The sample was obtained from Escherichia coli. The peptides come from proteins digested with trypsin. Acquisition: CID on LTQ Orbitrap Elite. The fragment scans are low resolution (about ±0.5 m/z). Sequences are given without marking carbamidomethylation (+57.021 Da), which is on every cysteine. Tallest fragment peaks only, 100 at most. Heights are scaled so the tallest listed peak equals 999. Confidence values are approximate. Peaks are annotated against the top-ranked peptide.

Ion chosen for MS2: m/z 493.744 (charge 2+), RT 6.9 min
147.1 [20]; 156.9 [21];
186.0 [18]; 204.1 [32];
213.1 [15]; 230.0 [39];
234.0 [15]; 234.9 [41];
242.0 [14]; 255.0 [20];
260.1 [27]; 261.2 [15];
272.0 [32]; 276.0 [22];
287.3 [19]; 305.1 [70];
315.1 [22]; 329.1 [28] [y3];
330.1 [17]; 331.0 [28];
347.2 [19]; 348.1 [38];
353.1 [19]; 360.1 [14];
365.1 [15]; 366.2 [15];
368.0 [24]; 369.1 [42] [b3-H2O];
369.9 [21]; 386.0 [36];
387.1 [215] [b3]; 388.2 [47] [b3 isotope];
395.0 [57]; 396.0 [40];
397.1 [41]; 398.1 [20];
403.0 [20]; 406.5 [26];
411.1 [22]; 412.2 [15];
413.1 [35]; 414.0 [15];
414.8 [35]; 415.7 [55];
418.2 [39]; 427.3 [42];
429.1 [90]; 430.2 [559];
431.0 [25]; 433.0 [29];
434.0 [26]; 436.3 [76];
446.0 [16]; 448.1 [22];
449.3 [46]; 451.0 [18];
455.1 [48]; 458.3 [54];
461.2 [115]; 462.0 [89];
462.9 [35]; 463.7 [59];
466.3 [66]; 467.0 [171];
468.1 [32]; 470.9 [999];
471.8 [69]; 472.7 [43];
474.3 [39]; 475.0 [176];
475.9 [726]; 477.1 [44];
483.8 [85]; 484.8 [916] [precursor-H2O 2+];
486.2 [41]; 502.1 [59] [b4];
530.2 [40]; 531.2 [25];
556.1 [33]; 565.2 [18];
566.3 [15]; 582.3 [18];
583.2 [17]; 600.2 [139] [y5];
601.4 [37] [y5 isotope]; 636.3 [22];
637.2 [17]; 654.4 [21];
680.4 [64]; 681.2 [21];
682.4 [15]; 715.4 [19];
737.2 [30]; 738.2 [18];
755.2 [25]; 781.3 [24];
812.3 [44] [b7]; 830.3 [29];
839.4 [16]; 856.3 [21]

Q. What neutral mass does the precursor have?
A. M = (m/z − 1.00728) × 2 = 985.473 Da.

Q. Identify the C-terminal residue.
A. Arginine [R].

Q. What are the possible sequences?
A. DRDDRGPR (near certain, 99%)

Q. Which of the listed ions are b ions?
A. b3, b4 and b7.

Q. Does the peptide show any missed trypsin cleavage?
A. n = 2; after R2 and R5.